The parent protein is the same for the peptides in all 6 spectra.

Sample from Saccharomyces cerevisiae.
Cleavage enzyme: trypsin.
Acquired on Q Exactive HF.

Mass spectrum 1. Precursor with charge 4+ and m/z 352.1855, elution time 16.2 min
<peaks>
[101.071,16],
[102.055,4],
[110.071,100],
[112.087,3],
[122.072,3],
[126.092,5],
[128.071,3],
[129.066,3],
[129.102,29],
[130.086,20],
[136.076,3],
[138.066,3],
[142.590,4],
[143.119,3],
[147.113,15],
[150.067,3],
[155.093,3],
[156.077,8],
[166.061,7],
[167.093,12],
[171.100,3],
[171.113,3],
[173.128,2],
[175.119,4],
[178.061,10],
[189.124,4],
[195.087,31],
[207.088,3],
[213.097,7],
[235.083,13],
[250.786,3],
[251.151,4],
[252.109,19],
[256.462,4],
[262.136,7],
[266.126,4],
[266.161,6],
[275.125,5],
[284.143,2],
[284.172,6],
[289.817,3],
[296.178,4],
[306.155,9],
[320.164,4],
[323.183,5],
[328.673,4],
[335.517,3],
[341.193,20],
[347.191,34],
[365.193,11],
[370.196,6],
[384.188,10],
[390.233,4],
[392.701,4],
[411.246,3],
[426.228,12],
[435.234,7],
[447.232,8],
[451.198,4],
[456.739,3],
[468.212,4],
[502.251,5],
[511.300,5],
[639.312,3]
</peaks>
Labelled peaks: 147.113 [y1 +K]; 284.172 [y2 +H]; 142.590 [y2++]; 341.193 [y3 +G]; 171.100 [y3++]; 511.300 [y5 +GL]; 252.109 [b2 +NH]; 365.193 [b3 +I]; 502.251 [b4 +H]; 639.312 [b5 +H]; 320.164 [b5++]; 384.188 [b6++ +Q]; 256.462 [b6+++]; 129.102 [y1-H2O]; 130.086 [y1-NH3]; 266.161 [y2-H2O]; 323.183 [y3-H2O]; 235.083 [b2-NH3]; 468.212 [b8-NH3++]; 143.119 [int GL-CO]; 167.093 [int GH-CO]; 171.113 [int GL]; 195.087 [int GH]; 251.151 [int HI]; 266.126 [int HQ]; 275.125 [int HH]; 101.071 [immonium Q]; 110.071 [immonium H]
Sequence: NHIHHQQGLGHK 0.99

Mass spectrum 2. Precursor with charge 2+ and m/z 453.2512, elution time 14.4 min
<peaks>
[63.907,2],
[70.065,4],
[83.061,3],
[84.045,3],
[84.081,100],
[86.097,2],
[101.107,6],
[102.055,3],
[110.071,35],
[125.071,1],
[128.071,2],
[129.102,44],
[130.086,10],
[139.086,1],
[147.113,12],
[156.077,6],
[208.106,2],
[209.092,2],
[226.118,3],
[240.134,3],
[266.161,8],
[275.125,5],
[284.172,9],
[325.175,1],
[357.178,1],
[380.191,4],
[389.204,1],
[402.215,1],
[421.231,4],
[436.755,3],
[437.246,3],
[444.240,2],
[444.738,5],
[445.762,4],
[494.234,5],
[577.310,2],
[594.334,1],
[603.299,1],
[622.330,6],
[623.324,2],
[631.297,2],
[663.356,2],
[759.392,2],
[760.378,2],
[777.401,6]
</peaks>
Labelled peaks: 147.113 [y1 +K]; 284.172 [y2 +H]; 421.231 [y3 +H]; 663.356 [y5 +EL]; 777.401 [y6 +N]; 389.204 [y6++]; 622.330 [b5]; 759.392 [b6 +H]; 129.102 [y1-H2O]; 130.086 [y1-NH3]; 266.161 [y2-H2O]; 760.378 [y6-NH3]; 226.118 [b2-NH3]; 101.107 [a1]; 594.334 [a5]; 444.240 [prec-H2O++]; 444.738 [prec-NH3++]; 357.178 [int NEL]; 380.191 [int ELH]; 494.234 [int NELH]; 84.045 [immonium E-H2O]; 84.081 [immonium K-NH3]; 86.097 [immonium L/I]; 102.055 [immonium E]; 110.071 [immonium H]
Sequence: KNELHHK 0.99

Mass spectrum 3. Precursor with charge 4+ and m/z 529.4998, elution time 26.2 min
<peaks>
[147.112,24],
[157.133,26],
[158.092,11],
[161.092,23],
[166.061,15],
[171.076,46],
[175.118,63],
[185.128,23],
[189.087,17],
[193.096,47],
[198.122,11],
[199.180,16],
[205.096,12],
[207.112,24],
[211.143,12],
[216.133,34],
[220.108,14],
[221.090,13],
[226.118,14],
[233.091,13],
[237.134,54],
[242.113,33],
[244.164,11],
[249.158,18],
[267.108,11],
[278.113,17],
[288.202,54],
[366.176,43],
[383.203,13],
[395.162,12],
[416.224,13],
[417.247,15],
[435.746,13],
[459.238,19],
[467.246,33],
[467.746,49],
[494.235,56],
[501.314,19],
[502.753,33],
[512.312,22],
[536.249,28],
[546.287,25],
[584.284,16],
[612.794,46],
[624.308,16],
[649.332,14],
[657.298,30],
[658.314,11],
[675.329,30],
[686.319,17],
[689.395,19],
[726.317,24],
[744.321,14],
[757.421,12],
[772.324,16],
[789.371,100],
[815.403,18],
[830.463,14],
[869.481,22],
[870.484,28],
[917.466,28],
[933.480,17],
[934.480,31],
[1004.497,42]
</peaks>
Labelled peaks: 175.118 [y1 +R]; 288.202 [y2 +L]; 417.247 [y3 +E]; 546.287 [y4 +E]; 675.329 [y5 +E]; 789.371 [y6 +N]; 917.466 [y7 +K]; 459.238 [y7++]; 1004.497 [y8 +S]; 502.753 [y8++]; 584.284 [y9++ +Y]; 612.794 [y10++ +G]; 237.134 [b2 +VH]; 366.176 [b3 +E]; 494.235 [b4 +Q]; 657.298 [b5 +Y]; 158.092 [y1-NH3]; 726.317 [b6-H2O]; 193.096 [int GY-CO]; 198.122 [int SK-H2O]; 205.096 [int FG]; 216.133 [int SK]; 221.090 [int GY]; 267.108 [int HE]
Sequence: VHEQYSFGYSKNEEELR 0.99

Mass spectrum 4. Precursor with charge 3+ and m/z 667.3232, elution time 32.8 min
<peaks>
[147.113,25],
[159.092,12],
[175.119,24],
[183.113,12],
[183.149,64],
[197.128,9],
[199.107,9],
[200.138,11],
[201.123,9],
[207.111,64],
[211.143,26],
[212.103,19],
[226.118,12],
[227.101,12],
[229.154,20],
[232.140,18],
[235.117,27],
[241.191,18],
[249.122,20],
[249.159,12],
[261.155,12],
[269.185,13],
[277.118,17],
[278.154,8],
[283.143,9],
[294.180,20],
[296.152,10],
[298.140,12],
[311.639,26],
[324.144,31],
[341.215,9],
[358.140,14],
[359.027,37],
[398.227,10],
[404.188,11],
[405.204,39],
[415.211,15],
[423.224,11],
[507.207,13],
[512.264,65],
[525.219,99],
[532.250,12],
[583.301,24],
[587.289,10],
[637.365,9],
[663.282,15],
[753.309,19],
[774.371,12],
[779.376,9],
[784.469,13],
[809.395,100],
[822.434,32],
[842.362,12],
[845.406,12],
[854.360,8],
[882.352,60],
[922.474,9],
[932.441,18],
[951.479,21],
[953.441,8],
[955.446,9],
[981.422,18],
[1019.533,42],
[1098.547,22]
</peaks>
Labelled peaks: 147.113 [y1 +K]; 278.154 [y2 +M]; 415.211 [y3 +H]; 512.264 [y4 +P]; 583.301 [y5 +A]; 809.395 [y7 +PE]; 405.204 [y7++]; 922.474 [y8 +L]; 1019.533 [y9 +P]; 324.144 [b2 +HW]; 525.219 [b4 +SN]; 311.639 [b5++ +P]; 753.309 [b6 +M]; 882.352 [b7 +E]; 981.422 [b8 +V]; 507.207 [b4-H2O]; 296.152 [a2]; 854.360 [a7]; 183.149 [int PL-CO]; 197.128 [int VP]; 199.107 [int PE-CO]; 211.143 [int PL]; 212.103 [int NP]; 227.101 [int PE]; 235.117 [int PH]; 298.140 [int PEA]; 358.140 [int PME]; 532.250 [int PEAPH]; 159.092 [immonium W]
Sequence: HWSNPMEVPLPEAPHMK 0.99

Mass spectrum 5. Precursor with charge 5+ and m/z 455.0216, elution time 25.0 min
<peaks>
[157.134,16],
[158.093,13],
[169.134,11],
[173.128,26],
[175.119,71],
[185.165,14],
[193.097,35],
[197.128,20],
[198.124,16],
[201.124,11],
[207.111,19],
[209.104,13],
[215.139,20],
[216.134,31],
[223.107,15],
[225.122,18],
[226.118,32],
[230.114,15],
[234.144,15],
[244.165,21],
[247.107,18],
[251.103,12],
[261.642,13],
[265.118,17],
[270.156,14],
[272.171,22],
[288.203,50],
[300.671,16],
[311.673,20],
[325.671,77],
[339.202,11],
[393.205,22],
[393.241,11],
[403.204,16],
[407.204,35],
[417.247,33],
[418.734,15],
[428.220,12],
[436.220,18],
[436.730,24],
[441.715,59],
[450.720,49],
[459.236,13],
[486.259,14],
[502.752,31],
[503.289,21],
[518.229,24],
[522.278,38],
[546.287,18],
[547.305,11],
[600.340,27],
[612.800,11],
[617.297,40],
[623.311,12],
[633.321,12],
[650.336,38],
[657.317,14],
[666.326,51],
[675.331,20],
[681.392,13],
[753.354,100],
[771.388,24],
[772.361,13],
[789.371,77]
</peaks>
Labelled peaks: 175.119 [y1 +R]; 288.203 [y2 +L]; 417.247 [y3 +E]; 546.287 [y4 +E]; 675.331 [y5 +E]; 789.371 [y6 +N]; 459.236 [y7++ +K]; 502.752 [y8++ +S]; 612.800 [y10++ +GY]; 522.278 [b4]; 261.642 [b4++]; 650.336 [b5 +Q]; 325.671 [b5++]; 407.204 [b6++ +Y]; 450.720 [b7++ +S]; 158.093 [y1-NH3]; 657.317 [y5-H2O]; 441.715 [b7-H2O++]; 198.124 [int SK-H2O]; 216.134 [int SK]; 223.107 [int YS-CO]; 251.103 [int YS]; 436.220 [int GYSK]
Sequence: RVHEQYSFGYSKNEEELR 0.99

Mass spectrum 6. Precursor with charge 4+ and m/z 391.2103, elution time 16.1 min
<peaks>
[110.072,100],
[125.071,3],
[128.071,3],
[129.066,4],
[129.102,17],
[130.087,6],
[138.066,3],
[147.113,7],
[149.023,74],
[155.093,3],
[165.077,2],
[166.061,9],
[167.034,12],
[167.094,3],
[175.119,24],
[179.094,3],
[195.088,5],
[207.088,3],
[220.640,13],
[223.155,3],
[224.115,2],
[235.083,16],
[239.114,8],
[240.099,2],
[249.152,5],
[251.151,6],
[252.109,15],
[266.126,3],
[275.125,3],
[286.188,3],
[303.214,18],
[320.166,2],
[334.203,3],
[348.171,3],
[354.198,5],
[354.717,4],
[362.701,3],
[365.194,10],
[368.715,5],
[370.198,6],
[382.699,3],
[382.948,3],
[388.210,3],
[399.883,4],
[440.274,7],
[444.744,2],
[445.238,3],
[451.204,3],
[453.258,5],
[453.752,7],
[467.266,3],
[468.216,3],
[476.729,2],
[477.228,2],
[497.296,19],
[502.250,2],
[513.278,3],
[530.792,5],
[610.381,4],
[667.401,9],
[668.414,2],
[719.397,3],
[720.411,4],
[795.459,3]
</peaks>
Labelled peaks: 175.119 [y1 +R]; 303.214 [y2 +K]; 440.274 [y3 +H]; 220.640 [y3++]; 497.296 [y4 +G]; 249.152 [y4++]; 610.381 [y5 +L]; 667.401 [y6 +G]; 334.203 [y6++]; 795.459 [y7 +Q]; 530.792 [y9++ +HQ]; 354.198 [y9+++]; 399.883 [y10+++ +H]; 362.701 [y12++++ +HI]; 252.109 [b2 +NH]; 365.194 [b3 +I]; 502.250 [b4 +H]; 476.729 [b8++]; 286.188 [y2-NH3]; 453.752 [y8-NH3++]; 235.083 [b2-NH3]; 348.171 [b3-NH3]; 468.216 [b8-NH3++]; 224.115 [a2]; 167.094 [int GH-CO]; 195.088 [int GH]; 223.155 [int HI-CO]; 251.151 [int HI]; 266.126 [int HQ]; 275.125 [int HH]; 388.210 [int HIH]; 451.204 [int HQQG]; 110.072 [immonium H]; 477.228 [b8++ isotope]
Sequence: NHIHHQQGLGHKR 0.99

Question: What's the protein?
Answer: Phospholipid:diacylglycerol acyltransferase (LRO1, P40345).

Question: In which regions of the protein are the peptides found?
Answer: NHIHHQQGLGHK (33-44), NHIHHQQGLGHKR (33-45), RVHEQYSFGYSKNEEELR (482-499), VHEQYSFGYSKNEEELR (483-499), KNELHHK (500-506), HWSNPMEVPLPEAPHMK (507-523).

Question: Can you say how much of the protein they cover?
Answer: Coverage by residue: 55 of 661 (8%).